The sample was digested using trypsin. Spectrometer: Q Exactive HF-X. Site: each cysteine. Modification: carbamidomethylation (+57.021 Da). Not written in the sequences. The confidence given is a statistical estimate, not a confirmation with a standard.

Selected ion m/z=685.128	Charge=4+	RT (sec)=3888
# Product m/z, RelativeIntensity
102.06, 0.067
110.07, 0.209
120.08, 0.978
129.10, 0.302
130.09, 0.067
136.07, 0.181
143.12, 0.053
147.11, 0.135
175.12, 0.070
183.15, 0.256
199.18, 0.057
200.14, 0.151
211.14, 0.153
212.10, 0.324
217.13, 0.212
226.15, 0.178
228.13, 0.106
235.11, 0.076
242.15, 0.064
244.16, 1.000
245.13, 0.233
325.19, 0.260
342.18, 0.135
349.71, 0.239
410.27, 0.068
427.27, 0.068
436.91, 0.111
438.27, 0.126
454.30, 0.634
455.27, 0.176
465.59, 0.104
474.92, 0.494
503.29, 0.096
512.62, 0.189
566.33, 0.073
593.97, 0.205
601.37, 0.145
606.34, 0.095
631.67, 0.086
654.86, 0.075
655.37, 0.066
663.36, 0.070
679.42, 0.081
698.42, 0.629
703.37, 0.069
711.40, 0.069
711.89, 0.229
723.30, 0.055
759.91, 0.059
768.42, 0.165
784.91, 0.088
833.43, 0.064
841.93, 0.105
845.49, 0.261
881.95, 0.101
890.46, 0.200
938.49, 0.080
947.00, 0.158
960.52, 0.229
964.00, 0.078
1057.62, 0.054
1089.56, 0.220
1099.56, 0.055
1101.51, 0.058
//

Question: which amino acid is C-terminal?
That is lysine (K).

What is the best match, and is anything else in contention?
LPNLLQLHLQHNNLEDFPFPLPK
Estimated probability: 99%
Next best: none close

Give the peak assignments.
147.11 is y1; 244.16 is y2; 454.30 is y4; 601.37 is y5; 698.42 is y6; 349.71 is y6 2+; 845.49 is y7; 960.52 is y8; 1089.56 is y9; 211.14 is b2; 325.19 is b3; 438.27 is b4; 679.42 is b6; 711.40 is b12 2+; 768.42 is b13 2+; 512.62 is b13 3+; 947.00 is b16 2+; 631.67 is b16 3+; 129.10 is y1-H2O; 130.09 is y1-NH3; 226.15 is y2-H2O; 759.91 is b13-NH3 2+; 938.49 is b16-NH3 2+; 183.15 is a2; 410.27 is a4; 200.14 is int(NL-CO); 212.10 is int(PN); 217.13 is int(FP-CO); 228.13 is int(NL); 242.15 is int(LQ); 245.13 is int(FP); 342.18 is int(PFP); 455.27 is int(PFPL); 566.33 is int(PNLLQ); 102.06 is immonium E; 110.07 is immonium H; 120.08 is immonium F

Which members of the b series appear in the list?
b2, b3, b4, b6, b12, b13 and b16.

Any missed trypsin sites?
No, none.

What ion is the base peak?
The identity of the m/z 244.16 peak is y2: the last 2 residues (PK), charge 1+.

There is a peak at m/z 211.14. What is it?
You are looking at b2 at m/z 211.14, which corresponds to the first 2 residues (LP), charge 1+.